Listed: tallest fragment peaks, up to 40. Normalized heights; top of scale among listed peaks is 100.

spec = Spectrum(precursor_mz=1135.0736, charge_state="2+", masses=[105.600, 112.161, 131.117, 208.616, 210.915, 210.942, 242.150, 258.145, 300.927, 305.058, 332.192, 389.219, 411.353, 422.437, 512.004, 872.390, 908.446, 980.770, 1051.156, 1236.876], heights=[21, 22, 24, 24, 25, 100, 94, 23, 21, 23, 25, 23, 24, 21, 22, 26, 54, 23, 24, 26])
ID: IQFFLSQNFHVAEQFTGQK (low)
Annotation: b2 = 242.150 | y2-NH3 = 258.145 | y3 = 332.192 | b3 = 389.219 | y8 = 908.446

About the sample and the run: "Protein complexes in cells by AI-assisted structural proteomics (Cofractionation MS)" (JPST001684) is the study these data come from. Sampled organism(s): Bacillus subtilis subsp. subtilis str. 168. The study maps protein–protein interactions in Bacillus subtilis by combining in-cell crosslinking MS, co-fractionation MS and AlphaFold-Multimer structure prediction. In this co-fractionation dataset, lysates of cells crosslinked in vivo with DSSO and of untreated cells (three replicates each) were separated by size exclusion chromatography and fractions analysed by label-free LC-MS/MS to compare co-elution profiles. Proteolysis was carried out with trypsin. Acquired on Q Exactive.